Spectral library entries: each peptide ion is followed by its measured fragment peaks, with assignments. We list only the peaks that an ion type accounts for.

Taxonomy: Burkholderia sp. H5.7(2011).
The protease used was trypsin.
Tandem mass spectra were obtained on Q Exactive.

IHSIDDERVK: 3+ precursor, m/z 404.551
84.081 596 immonium K-NH3
86.097 999 immonium L/I
88.039 100 immonium D
102.055 83 immonium E
110.072 824 immonium H
129.102 671 y1-H2O
130.086 359 y1-NH3
147.113 498 y1
173.128 726 internal SI-CO
201.123 130 internal SI
223.155 141 a2
225.098 163 internal HS
251.150 435 b2
257.161 290 y4-H2O++
266.166 360 y4++
323.678 144 y5++
338.181 136 b3
366.855 388 y9+++
402.289 60 y3
481.251 194 y8++
531.327 249 y4
540.772 92 y9-H2O++
541.279 107 y9-H2O++ isotope
549.779 171 y9++
646.346 135 y5
681.322 51 b6
761.379 497 y6
961.493 86 y8
Assignment confidence: confident

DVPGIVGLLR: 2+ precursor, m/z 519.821
72.082 131 immonium V
86.097 323 immonium L/I
88.040 12 a1
127.087 103 internal PG-CO
155.082 646 internal PG
175.119 152 y1
187.108 762 a2
215.103 123 b2
268.166 420 internal PGI
270.181 16 internal GIV
271.176 12 y2-NH3
288.205 40 y2
367.234 91 internal VPGI
401.287 43 y3
412.772 999 y8++
458.309 659 y4
537.344 14 internal PGIVGL
540.354 18 y5-NH3
557.378 767 y5
670.463 259 y6
727.483 812 y7
824.537 696 y8
Assignment confidence: confident

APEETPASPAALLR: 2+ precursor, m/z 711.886
102.056 58 immonium E
141.102 319 a2
169.097 348 b2
175.119 222 y1
256.166 125 internal AAL
280.130 78 b3-H2O
288.203 37 y2
298.140 192 b3
342.130 59 internal EET-H2O
356.145 332 internal PEE
360.141 40 internal EET
399.185 71 a4
427.183 201 b4
448.272 56 y9++
457.193 169 internal PEET
500.235 118 a5
510.219 117 b5-H2O
528.229 170 b5
640.415 177 y6
703.378 100 precursor-NH3++
727.449 101 y7
798.488 73 y8
878.516 36 y9-NH3
895.537 999 y9
996.587 168 y10
1125.631 75 y11
Assignment confidence: confident